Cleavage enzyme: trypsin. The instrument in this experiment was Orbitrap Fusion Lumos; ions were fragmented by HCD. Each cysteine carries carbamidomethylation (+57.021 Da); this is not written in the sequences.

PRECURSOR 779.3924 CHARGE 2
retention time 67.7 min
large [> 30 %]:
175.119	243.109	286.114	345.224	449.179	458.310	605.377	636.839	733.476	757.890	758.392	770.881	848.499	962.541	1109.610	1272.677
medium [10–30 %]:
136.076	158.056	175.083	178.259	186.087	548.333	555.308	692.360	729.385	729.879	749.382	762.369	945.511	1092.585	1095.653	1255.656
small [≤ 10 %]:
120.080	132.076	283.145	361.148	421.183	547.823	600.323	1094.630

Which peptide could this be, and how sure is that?
1. [Carbamyl]-GGQYFNDKFIGLR, 0.90

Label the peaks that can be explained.
imm. F = 120.080 | imm. Y = 136.076 | b2 = 158.056 | y1 = 175.119 | int(GQ) = 186.087 | b3 = 286.114 | y3 = 345.224 | a4 = 421.183 | b4 = 449.179 | y4 = 458.310 | y9++ = 555.308 | y5 = 605.377 | y10++ = 636.839 | y11-NH3++ = 692.360 | y12++ = 729.385 | y6 = 733.476 | p-NH3++ = 770.881 | y7 = 848.499 | y8-NH3 = 945.511 | y8 = 962.541 | y9-NH3 = 1092.585 | y9 = 1109.610 | y10-NH3 = 1255.656 | y10 = 1272.677

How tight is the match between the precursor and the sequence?
Error -2.1 ppm vs. calculated m/z 779.3941.